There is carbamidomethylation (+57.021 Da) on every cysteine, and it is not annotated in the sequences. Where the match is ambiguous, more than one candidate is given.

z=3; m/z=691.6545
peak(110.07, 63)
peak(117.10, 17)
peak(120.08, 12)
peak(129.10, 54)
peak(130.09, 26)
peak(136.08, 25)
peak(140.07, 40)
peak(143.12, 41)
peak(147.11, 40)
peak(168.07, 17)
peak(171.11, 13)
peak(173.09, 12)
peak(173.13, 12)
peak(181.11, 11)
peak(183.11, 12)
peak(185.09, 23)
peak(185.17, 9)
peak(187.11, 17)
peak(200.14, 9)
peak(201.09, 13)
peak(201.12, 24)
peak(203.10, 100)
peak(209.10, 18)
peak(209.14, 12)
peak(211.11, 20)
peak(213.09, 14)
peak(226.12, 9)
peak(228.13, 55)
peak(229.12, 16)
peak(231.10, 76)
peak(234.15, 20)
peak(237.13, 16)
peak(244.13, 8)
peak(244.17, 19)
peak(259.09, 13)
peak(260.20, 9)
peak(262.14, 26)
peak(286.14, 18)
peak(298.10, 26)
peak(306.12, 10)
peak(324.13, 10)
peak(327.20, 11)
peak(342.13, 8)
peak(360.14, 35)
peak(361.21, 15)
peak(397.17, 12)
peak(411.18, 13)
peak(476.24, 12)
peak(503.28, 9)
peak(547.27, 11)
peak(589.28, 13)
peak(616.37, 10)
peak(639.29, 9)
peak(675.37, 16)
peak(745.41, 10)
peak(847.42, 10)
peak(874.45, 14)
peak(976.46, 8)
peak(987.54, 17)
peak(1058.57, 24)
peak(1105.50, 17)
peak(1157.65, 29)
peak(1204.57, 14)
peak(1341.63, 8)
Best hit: TEEVICHVEEGDKADVDK
Confidence: very high
Modified residues: only the fixed ones | Mass error: +2.3 ppm | Backbone bonds with an ion: 13 of 17 | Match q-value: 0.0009 | Observed mass: 2071.942 Da | Specificity: one end was not made by the enzyme
Fragment matches: 110.07 [imm. H], 129.10 [y1-H2O], 130.09 [y1-NH3], 147.11 [y1], 181.11 [y3^2+], 203.10 [a2], 213.09 [b2-H2O], 231.10 [b2], 244.13 [y2-H2O], 262.14 [y2], 286.14 [int ADV], 342.13 [b3-H2O], 360.14 [b3], 361.21 [y3], 397.17 [int CHV], 411.18 [int ICH], 476.24 [y4], 547.27 [y5], 675.37 [y6], 847.42 [y8], 976.46 [y9], 1105.50 [y10], 1204.57 [y11], 1341.63 [y12]

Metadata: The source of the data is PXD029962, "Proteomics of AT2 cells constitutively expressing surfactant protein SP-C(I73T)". Sample source (organism): Mus musculus. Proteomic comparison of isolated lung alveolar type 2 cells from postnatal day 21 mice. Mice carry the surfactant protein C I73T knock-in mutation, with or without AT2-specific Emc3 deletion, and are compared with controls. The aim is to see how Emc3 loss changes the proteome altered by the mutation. Sample conditions: strain: C57BL/6J; material: isolated lung alveolar type 2 cells; genotype: wild type (WT/CreERT). Cleavage enzyme: trypsin. Instrument: Q Exactive HF, HCD.